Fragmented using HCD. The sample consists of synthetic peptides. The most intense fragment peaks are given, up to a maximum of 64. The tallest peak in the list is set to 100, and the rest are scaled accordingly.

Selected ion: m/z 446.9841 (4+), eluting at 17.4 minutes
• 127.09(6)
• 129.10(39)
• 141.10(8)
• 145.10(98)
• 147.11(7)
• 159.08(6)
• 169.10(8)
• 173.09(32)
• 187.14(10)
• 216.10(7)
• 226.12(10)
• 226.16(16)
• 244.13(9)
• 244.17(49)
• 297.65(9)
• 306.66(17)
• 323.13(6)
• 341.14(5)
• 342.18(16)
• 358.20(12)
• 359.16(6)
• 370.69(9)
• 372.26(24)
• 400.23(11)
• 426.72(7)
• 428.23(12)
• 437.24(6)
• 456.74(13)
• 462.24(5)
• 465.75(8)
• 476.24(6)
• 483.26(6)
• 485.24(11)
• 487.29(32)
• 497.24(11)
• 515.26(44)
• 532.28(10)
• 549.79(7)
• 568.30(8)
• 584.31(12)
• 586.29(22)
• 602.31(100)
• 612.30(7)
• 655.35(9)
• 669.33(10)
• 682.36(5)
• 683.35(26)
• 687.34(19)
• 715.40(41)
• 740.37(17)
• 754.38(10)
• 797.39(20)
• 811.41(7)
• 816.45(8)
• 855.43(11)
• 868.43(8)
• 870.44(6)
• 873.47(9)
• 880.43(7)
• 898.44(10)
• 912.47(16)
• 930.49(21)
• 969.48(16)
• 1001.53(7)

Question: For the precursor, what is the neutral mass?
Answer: 1783.907 Da, which is the difference m/z − 1.00728 multiplied by 4.

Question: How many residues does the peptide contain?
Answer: It contains 18 residues.

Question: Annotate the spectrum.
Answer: y1 at 147.11, y2 at 244.17, y3 at 372.26, y4 at 487.29, y5 at 602.31, y6 at 715.40, y6²⁺ at 358.20, y7 at 816.45, y8 at 873.47, y8²⁺ at 437.24, y9 at 930.49, y9²⁺ at 465.75, y10 at 1001.53, y11²⁺ at 549.79, b2 at 173.09, b7 at 687.34, b9 at 855.43, b11 at 969.48, b11²⁺ at 485.24, y1-H2O at 129.10, y2-H2O at 226.16, y5-H2O at 584.31, y9-H2O at 912.47, b7-H2O at 669.33, b11-H2O²⁺ at 476.24, a2 at 145.10, internal PA-CO at 141.10, internal GT at 159.08, internal PA at 169.10, internal GGT at 216.10, internal PAG at 226.12, internal DK at 244.13, internal DDK at 359.16, internal GRVS at 400.23, internal DGRV at 428.23

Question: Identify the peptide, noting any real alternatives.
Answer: TADGRVSPAGGTLDDKPK
Match probability: 99%
Other possibilities: n/a

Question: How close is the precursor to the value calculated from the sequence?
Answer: The calculated m/z comes out at 446.9839, for an error of +0.5 ppm.

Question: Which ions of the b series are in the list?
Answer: b2, b7, b9 and b11.

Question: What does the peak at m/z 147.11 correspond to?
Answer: The ion y1 gives the peak at m/z 147.11; it corresponds to the last residue (K), charge 1+.

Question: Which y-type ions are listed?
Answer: y1, y2, y3, y4, y5, y6, y7, y8, y9, y10 and y11.